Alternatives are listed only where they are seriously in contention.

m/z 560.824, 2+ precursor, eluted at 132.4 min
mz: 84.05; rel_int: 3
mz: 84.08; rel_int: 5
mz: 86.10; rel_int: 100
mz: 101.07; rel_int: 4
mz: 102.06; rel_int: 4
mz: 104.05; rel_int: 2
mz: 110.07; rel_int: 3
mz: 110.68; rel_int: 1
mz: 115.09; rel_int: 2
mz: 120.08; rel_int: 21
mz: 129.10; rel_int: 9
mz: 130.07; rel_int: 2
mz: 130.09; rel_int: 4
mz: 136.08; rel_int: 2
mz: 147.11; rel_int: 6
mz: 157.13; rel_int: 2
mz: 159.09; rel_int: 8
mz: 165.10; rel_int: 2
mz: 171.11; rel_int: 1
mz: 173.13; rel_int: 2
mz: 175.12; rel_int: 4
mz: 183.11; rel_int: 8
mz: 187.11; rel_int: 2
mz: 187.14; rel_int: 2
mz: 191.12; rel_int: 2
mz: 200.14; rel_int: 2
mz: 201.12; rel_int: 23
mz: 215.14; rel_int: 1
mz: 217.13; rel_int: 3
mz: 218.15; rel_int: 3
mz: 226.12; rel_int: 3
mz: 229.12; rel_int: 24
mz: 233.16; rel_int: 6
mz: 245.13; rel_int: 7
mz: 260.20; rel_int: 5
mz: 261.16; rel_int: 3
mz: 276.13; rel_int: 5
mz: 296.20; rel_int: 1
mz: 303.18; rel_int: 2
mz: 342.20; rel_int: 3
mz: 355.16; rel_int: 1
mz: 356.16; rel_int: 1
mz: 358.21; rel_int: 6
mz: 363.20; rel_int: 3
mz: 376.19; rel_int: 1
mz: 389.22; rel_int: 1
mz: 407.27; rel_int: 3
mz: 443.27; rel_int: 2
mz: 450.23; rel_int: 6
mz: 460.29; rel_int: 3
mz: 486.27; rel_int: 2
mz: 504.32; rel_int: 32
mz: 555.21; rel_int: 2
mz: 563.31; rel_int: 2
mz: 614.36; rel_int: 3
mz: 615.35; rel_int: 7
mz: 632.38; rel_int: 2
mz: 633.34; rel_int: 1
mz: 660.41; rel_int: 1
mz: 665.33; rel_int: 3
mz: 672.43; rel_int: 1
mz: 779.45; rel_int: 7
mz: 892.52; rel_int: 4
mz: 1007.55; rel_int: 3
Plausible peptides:
  IDLFQPFLK 0.99
Mods: none; Chemical formula: C56H85N11O13; Calculated monoisotopic mass: 1119.6328 Da; Bonds covered: 8 of 8; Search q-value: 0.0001; Source protein: Rho GTPase-activating protein 35 (arhgap35a, A0A8C4GEF6); Taxon: Dicentrarchus labrax
Assigned peaks: 147.11 y1 +K, 260.20 y2 +L, 407.27 y3 +F, 504.32 y4 +P, 632.38 y5 +Q, 779.45 y6 +F, 892.52 y7 +L, 1007.55 y8 +D, 229.12 b2 +ID, 342.20 b3 +L, 129.10 y1-H2O, 130.09 y1-NH3, 615.35 y5-NH3, 201.12 a2, 217.13 int PF-CO, 226.12 int QP, 233.16 int LF-CO, 245.13 int PF, 261.16 int LF, 276.13 int FQ, 358.21 int PFL, 376.19 int DLF, 389.22 int LFQ, 486.27 int LFQP, 84.05 Imm-Q-NH3, 84.08 Imm-K-NH3, 86.10 Imm-L/I, 101.07 Imm-Q, 120.08 Imm-F

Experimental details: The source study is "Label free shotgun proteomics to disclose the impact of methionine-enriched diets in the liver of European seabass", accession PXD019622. The biological source of the sample is Dicentrarchus labrax. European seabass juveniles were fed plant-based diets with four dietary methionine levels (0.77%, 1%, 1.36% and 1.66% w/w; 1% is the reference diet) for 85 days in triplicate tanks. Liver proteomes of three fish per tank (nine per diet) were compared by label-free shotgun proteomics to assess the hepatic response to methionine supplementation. Sample conditions: material: liver; time: 85 days of feeding. Proteins were proteolysed with trypsin. Which instrument? Q Exactive.